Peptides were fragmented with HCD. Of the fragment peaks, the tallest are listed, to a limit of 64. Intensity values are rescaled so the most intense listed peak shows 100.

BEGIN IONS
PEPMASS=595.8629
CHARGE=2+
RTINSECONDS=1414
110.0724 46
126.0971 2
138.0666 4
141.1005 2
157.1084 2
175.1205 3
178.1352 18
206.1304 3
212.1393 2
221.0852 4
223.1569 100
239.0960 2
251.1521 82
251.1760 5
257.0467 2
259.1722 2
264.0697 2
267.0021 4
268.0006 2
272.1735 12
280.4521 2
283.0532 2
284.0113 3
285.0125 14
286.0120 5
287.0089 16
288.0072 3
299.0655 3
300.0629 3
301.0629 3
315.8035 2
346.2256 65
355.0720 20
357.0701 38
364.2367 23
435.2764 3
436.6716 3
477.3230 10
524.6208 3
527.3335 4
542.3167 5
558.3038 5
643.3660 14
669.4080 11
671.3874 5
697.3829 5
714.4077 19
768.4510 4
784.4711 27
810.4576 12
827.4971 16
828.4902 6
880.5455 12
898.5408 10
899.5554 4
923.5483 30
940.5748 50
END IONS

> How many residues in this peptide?
It has 11 residues.

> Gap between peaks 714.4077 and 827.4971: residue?
A residue mass of 113.0841, that of leucine or isoleucine (L/I), matches the observed gap of 113.0894.

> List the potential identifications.
HIIIATGGRPR
Estimated probability: 99%

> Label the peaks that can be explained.
110.0724 = imm. H, 157.1084 = y(1)-H2O, 175.1205 = y(1), 223.1569 = a(2), 251.1521 = b(2), 272.1735 = y(2), 346.2256 = b(3)-H2O, 364.2367 = b(3), 477.3230 = b(4), 527.3335 = y(10)^2, 542.3167 = y(5), 643.3660 = y(6), 697.3829 = y(7)-NH3, 714.4077 = y(7), 810.4576 = y(8)-NH3, 827.4971 = y(8), 923.5483 = y(9)-NH3, 940.5748 = y(9)

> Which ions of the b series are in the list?
b2, b3 and b4.

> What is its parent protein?
Thioredoxin reductase 2, mitochondrial (TXNRD2, Q9NNW7), residues 183 to 193.